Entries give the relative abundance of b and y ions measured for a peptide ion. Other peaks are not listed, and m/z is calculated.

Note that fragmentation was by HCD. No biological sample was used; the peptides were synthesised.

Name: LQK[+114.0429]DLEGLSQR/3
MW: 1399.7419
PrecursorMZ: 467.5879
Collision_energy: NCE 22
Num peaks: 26
175.119 3 y1
195.608 3 y3²⁺
242.150 17 b2
252.150 6 y4²⁺
280.661 8 y5²⁺
300.161 2 b4²⁺
303.178 8 y2
345.182 4 y6²⁺
356.703 8 b5²⁺
390.210 82 y3
401.725 2 y7²⁺
421.224 24 b6²⁺
449.735 9 b7²⁺
484.288 4 b3
503.294 16 y4
506.277 6 b8²⁺
549.793 1 b9²⁺
560.315 100 y5
580.307 38 y9²⁺
599.315 8 b4
644.336 10 y10²⁺
689.358 17 y6
712.399 11 b5
802.442 2 y7
841.441 7 b6
898.463 10 b7

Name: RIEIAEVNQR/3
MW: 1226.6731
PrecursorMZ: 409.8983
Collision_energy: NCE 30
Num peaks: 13
175.119 23 y1
209.114 3 y3²⁺
258.648 4 y4²⁺
270.192 8 b2
303.178 17 y2
399.235 100 b3
417.220 97 y3
512.319 95 b4
516.289 76 y4
583.356 63 b5
645.331 58 y5
712.399 68 b6
716.369 17 y6

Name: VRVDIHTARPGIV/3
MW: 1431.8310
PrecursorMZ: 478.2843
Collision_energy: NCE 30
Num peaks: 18
118.086 8 y1
256.177 2 b2
360.711 20 b6²⁺
385.245 4 y4
411.235 6 b7²⁺
425.748 22 y8²⁺
470.272 100 b4
482.290 25 y9²⁺
524.804 5 b9²⁺
541.346 4 y5
583.356 37 b5
589.338 2 y11²⁺
601.841 7 b11²⁺
612.383 21 y6
658.383 13 b12²⁺
713.430 63 y7
720.415 2 b6
850.489 2 y8

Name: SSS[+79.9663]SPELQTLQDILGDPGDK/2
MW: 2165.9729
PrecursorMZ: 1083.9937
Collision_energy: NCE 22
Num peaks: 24
147.113 3 y1
416.214 100 y4
531.241 7 y5
588.262 50 y6
655.197 8 b6
701.346 27 y7
768.281 4 b7
814.430 10 y8
869.947 73 y16²⁺
896.340 11 b8
913.463 12 y17²⁺
929.457 20 y9
996.962 9 y18²⁺
1040.478 7 y19²⁺
1057.516 28 y10
1110.471 7 b10
1170.600 13 y11
1238.530 7 b11
1271.648 38 y12
1353.557 7 b12
1399.706 16 y13
1512.790 7 y14
1579.725 10 b14
1751.774 14 b16

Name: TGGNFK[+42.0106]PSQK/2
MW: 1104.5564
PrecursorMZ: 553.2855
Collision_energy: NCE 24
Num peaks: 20
147.113 7 y1
159.076 12 b2
216.098 6 b3
275.171 2 y2
330.141 13 b4
362.203 5 y3
388.719 5 y6²⁺
445.740 5 y7²⁺
459.256 100 y4
474.251 8 y8²⁺
477.209 14 b5
502.762 7 y9²⁺
629.362 38 y5
647.315 19 b6
776.430 26 y6
831.400 1 b8
890.473 8 y7
947.495 14 y8
959.458 3 b9
1004.516 6 y9

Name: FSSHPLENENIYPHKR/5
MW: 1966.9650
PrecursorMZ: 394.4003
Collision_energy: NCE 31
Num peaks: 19
175.119 25 y1
220.640 40 y3²⁺
269.166 76 y4²⁺
303.214 19 y2
335.171 2 b6²⁺
350.698 31 y5²⁺
399.693 7 b7²⁺
407.240 9 y6²⁺
440.273 39 y3
456.714 5 b8²⁺
459.199 16 b4
464.262 2 y7²⁺
521.235 7 b9²⁺
537.326 100 y4
556.251 2 b5
669.336 10 b6
700.389 18 y5
798.378 17 b7
912.421 6 b8